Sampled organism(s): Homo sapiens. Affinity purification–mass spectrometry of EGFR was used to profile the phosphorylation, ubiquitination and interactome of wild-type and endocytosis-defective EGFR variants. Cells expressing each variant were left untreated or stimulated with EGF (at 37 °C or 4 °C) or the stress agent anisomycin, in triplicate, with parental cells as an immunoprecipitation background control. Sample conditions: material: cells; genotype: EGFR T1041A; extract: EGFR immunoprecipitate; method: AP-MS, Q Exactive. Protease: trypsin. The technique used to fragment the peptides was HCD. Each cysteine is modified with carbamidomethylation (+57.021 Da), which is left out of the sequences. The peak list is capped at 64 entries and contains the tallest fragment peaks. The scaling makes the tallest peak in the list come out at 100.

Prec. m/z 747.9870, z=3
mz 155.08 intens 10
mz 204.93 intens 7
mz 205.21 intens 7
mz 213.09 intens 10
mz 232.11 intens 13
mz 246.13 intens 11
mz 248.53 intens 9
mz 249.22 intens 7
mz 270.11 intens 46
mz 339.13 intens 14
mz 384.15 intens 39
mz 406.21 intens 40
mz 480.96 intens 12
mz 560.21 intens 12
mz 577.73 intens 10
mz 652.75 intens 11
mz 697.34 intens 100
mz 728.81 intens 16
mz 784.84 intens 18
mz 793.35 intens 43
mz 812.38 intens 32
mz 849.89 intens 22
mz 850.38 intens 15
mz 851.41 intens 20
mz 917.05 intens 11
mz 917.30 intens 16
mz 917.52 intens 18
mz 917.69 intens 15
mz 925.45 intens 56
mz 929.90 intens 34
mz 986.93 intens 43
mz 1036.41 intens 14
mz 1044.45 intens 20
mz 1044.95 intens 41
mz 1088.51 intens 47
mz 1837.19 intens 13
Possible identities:
  GPDNCIQ(+0.98)CAHYIDGPHCVK	0.99
Modifications: deamidation on Q7 | Calculated mass: 2240.9401 Da | Error: -0.4 ppm | Intensity explained: 72% | Cleavages seen: 10 of 18 | Protein: Epidermal growth factor receptor (EGFR, P00533) | Protein's organism: Homo sapiens | Neutral mass: 2240.939 Da | Residues the ladder does not order: G1-P2, Q7-H10, G14-H16, C17-K19
Matched peaks:
mz 155.08 intens 10 (b2)
mz 204.93 intens 7 (none)
mz 205.21 intens 7 (none)
mz 213.09 intens 10 (int. PD)
mz 232.11 intens 13 (none)
mz 246.13 intens 11 (none)
mz 248.53 intens 9 (none)
mz 249.22 intens 7 (none)
mz 270.11 intens 46 (b3)
mz 339.13 intens 14 (none)
mz 384.15 intens 39 (b4)
mz 406.21 intens 40 (y3)
mz 480.96 intens 12 (none)
mz 560.21 intens 12 (none)
mz 577.73 intens 10 (b10 2+)
mz 652.75 intens 11 (none)
mz 697.34 intens 100 (y6)
mz 728.81 intens 16 (none)
mz 784.84 intens 18 (y13-NH3 2+)
mz 793.35 intens 43 (y13 2+)
mz 812.38 intens 32 (y7)
mz 849.89 intens 22 (y14 2+)
mz 850.38 intens 15 (none)
mz 851.41 intens 20 (none)
mz 917.05 intens 11 (none)
mz 917.30 intens 16 (none)
mz 917.52 intens 18 (none)
mz 917.69 intens 15 (none)
mz 925.45 intens 56 (y8)
mz 929.90 intens 34 (y15 2+)
mz 986.93 intens 43 (y16 2+)
mz 1036.41 intens 14 (none)
mz 1044.45 intens 20 (y17 2+)
mz 1044.95 intens 41 (y17 2+ isotope)
mz 1088.51 intens 47 (y9)
mz 1837.19 intens 13 (none)